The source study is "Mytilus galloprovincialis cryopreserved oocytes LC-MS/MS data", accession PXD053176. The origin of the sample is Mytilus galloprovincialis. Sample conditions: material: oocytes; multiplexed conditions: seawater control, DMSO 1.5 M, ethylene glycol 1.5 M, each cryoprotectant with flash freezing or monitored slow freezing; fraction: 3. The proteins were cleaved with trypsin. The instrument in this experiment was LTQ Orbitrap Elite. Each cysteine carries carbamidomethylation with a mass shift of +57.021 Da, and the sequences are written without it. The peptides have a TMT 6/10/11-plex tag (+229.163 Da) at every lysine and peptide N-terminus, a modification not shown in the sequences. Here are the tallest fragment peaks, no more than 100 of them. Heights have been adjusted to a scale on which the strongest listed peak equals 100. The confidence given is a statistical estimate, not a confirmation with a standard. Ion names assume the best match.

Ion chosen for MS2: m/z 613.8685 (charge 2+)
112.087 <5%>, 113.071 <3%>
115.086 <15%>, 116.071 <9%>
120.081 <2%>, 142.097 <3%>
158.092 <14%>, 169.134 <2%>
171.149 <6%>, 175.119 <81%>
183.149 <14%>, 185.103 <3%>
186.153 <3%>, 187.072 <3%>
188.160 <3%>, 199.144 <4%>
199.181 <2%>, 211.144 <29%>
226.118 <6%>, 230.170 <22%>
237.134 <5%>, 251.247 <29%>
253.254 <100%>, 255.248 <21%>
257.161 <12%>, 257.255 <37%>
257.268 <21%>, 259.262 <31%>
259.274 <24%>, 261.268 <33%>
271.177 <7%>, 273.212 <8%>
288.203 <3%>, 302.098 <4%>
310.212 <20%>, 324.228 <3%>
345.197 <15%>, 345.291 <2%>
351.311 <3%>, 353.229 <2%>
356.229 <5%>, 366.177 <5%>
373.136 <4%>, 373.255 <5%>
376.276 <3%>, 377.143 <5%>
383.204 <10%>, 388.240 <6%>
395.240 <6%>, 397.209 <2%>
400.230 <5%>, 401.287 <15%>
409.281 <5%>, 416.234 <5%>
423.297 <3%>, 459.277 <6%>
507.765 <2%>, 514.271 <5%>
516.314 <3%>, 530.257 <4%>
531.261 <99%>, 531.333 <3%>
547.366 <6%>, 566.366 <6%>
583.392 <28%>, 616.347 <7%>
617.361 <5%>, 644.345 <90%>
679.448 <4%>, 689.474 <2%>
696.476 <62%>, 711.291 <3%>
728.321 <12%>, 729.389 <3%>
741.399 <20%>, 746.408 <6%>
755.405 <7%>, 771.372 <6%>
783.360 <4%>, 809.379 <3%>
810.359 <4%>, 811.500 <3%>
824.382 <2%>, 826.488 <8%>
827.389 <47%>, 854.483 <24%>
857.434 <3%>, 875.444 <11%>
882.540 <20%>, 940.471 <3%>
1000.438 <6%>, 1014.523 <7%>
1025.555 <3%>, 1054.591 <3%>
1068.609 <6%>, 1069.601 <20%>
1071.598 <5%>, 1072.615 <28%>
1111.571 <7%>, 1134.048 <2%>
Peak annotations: y1 +R (175.119), y3 +VV (373.255), y5 +PI (583.392), y6 +I (696.476), y7 +D (811.500), y8 +A (882.540), b1 +D (345.197), b2 +A (416.234), b3 +D (531.261), b4 +I (644.345), b5 +P (741.399), b6 +I (854.483), y1-NH3 (158.092), y2-NH3 (257.161), y3-NH3 (356.229), y5-NH3 (566.366), y6-NH3 (679.448), a2 (388.240), a4 (616.347), a6 (826.488), int PIV (310.212), int IPI (324.228), int ADIP (397.209), int PIVV (409.281), int IPIV (423.297), immonium R-NH3 (112.087), intact tag (230.170)
Interpretation: DADIPIVVR (near certain, 99%)
Formula: C52[13C]4H96N13[15N]O16
Monoisotopic mass: 1225.7233 Da
Precursor error: -0.7 ppm
Matched intensity: 44%
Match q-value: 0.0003
Protein: Aldehyde dehydrogenase (NAD+) (MGAL_10B059249, A0A8B6EPI5)
Observed mass: 1225.722 Da
Order not shown by the fragments: none